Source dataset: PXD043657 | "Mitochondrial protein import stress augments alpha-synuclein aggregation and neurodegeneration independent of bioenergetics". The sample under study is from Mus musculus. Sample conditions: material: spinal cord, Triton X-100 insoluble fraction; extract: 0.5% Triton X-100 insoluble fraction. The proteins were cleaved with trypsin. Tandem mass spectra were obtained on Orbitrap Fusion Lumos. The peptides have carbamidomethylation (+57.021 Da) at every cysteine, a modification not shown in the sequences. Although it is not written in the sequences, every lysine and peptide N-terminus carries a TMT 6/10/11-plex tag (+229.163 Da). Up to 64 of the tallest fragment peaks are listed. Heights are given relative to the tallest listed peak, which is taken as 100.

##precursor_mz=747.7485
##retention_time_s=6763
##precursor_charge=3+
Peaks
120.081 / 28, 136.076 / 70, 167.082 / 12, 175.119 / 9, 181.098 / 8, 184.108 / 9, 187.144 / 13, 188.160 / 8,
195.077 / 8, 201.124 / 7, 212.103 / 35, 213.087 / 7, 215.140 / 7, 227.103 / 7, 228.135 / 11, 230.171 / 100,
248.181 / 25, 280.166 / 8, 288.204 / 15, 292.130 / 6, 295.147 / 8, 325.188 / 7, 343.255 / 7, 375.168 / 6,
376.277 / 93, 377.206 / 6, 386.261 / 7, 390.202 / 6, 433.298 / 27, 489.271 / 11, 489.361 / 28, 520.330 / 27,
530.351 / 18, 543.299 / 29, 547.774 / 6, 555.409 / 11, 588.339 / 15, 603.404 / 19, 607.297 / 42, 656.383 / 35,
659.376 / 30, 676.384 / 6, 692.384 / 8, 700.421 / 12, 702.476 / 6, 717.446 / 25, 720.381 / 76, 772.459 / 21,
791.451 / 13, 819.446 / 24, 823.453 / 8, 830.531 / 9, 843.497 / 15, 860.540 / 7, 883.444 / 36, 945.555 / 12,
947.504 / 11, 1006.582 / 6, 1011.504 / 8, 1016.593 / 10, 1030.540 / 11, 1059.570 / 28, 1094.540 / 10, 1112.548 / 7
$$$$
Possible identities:
1. M[Oxidation]TELYQTLADLNNIK (confidence 99%)
Mods: oxidation on M1; Elemental formula: C93[13C]8H167N21[15N]2O31S; Monoisotopic mass: 2240.2128 Da; Share of listed intensity explained: 56%; Bonds covered: 13 of 14; Taxon: Mus musculus
Fragment annotation:
immonium Y	136.076
whole tag	230.171
y1	376.277
b1	377.206
y2	489.361
b3-64	543.299
y3	603.404
b3	607.297
b4-64	656.383
a4	692.384
y4-17	700.421
y4	717.446
b4	720.381
b5-64	819.446
y5	830.531
b5	883.444
y6	945.555
b6-64	947.504
b6	1011.504
y7	1016.593
b7-18	1094.540
b7	1112.548
Looks chimeric with: CVVALATDPNILNLSGK [z=3] - y2 433.298, b2 489.271, y3 520.330, b3 588.339, b4 659.376, b5 772.459, b6 843.497, y6 860.540, b8 1059.570